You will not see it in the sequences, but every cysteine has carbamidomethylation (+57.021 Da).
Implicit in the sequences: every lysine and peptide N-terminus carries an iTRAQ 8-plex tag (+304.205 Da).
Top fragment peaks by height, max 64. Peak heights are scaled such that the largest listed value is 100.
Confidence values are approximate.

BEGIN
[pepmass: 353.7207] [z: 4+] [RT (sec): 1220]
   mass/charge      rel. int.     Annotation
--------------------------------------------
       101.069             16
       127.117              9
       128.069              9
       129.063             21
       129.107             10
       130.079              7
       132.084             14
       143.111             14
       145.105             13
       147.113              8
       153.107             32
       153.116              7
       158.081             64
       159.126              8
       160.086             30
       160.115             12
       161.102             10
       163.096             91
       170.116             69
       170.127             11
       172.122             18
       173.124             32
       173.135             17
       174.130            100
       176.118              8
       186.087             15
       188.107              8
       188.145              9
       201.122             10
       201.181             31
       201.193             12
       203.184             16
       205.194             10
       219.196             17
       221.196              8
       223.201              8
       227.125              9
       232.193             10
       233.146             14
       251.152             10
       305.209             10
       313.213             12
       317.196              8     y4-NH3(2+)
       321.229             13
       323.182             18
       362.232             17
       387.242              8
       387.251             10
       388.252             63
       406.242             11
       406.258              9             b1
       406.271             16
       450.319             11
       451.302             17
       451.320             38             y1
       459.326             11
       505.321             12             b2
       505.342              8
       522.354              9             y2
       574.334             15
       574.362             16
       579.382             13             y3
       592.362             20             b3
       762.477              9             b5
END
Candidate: TVSLGAGAK
How sure: 90%
Elemental formula: C48[13C]14H110N16[15N]2O18; Monoisotopic mass: 1410.8656 Da; Backbone bonds with an ion: 7 of 8; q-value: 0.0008; From protein: Nucleophosmin (NPM1, A0ABI7YET5); Protein positions: 46-54; Measured neutral mass: 1410.854 Da; Order not fixed by the main ion series: L4-G5

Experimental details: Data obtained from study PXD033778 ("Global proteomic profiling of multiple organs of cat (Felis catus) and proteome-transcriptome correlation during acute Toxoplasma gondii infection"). The sample originates from Felis catus. The sample: time: 7 days post-infection. Proteolysis was carried out with trypsin. Acquisition was done on TripleTOF 5600.